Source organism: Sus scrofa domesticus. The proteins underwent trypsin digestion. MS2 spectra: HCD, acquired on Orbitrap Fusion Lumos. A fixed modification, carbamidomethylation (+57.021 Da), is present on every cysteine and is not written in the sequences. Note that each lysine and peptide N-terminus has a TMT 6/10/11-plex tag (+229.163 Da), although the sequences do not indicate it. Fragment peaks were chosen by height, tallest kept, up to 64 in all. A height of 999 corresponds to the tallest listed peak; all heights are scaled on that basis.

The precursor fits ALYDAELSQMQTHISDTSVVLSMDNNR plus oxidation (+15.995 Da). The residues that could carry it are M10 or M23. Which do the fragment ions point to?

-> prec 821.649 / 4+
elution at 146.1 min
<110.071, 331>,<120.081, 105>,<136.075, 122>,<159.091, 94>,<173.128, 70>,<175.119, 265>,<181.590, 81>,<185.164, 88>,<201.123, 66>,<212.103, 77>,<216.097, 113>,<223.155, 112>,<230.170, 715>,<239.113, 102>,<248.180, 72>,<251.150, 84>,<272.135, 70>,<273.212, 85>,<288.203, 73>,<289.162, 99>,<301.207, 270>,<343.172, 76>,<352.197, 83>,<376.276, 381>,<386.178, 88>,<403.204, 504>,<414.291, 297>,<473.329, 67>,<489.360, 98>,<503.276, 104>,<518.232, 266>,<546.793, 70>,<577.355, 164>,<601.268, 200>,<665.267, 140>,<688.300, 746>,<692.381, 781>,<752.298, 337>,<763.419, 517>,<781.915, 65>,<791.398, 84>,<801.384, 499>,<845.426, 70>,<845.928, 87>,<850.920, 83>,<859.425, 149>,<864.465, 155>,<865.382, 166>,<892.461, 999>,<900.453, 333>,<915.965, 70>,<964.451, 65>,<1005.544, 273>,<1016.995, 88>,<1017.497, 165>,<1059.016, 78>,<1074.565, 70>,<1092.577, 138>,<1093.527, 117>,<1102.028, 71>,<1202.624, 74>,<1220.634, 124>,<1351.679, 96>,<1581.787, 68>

The modification lies on M23, hence ALYDAELSQMQTHISDTSVVLSM[Oxidation]DNNR. A modification at M23 accounts for y6 at 752.298, b13²⁺ at 859.425 and y7 at 865.382, whereas one at M10 does not.

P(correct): 0.99
Peaks accounted for:
  175.119 y1
  289.162 y2
  403.204 y3
  518.232 y4
  665.267 y5
  752.298 y6
  865.382 y7
  964.451 y8
  301.207 b1
  414.291 b2
  577.355 b3
  692.381 b4
  763.419 b5
  892.461 b6
  1005.544 b7
  1092.577 b8
  1220.634 b9
  1351.679 b10
  859.425 b13²⁺
  915.965 b14²⁺
  1016.995 b16²⁺
  272.135 y2-NH3
  386.178 y3-NH3
  601.268 y5-CH4SO
  688.300 y6-CH4SO
  801.384 y7-CH4SO
  900.453 y8-CH4SO
  1074.565 b8-H2O
  1202.624 b9-H2O
  1059.016 b17-NH3²⁺
  1102.028 b18-H2O²⁺
  273.212 a1
  864.465 a6
  173.128 internal LS-CO
  201.123 internal LS
  216.097 internal SQ
  223.155 internal HI-CO
  239.113 internal TH
  251.150 internal HI
  352.197 internal THI
  110.071 imm H
  136.075 imm Y
  230.170 intact tag
  1017.497 b16²⁺+i